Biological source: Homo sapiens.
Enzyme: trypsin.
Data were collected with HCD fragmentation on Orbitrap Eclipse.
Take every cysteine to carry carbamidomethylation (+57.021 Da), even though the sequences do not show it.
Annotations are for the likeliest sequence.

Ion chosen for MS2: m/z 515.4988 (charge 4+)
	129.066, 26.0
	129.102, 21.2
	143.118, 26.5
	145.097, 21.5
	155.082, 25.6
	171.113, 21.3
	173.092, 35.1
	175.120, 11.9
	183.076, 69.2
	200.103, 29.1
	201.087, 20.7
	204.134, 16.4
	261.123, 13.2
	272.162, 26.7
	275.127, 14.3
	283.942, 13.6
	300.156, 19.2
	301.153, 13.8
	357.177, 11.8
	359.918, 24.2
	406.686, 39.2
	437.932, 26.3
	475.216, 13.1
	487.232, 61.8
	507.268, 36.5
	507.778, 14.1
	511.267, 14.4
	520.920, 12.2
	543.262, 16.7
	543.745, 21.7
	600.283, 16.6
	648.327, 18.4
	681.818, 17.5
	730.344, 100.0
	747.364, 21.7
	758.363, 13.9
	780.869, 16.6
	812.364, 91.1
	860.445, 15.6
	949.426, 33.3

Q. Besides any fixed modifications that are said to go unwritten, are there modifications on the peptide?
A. Affirmative: acetylation on the N-terminus.

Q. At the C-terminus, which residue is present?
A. Arginine, R.

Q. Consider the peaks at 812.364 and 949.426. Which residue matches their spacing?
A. Between the peaks lies a gap of 137.062, matching histidine (H), for which the residue mass is 137.059.

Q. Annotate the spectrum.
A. int GA (129.066), int AV-CO (143.118), int PG (155.082), int AV (171.113), a2+ (173.092), y1+ (175.120), b2-H2O+ (183.076), int GAA (200.103), b2+ (201.087), int PY (261.123), a3+ (272.162), int HH (275.127), b3+ (300.156), int GAAT (301.153), b4+ (357.177), y8++ (406.686), y9++ (475.216), y13+++ (487.232), int PYLH (511.267), y14+++ (520.920), y5+ (543.262), y10++ (543.745), y11++ (600.283), int PYLHH (648.327), y12++ (681.818), y13++ (730.344), y14++ (780.869), y8+ (812.364), y9+ (949.426)

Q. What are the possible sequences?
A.
1. [Acetyl]-SAVGAATPYLHHPGDSHSGR - 0.99

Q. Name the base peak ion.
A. m/z: 730.344 | Ion: y13++ | Description: the last 13 residues (PYLHHPGDSHSGR), charge 2+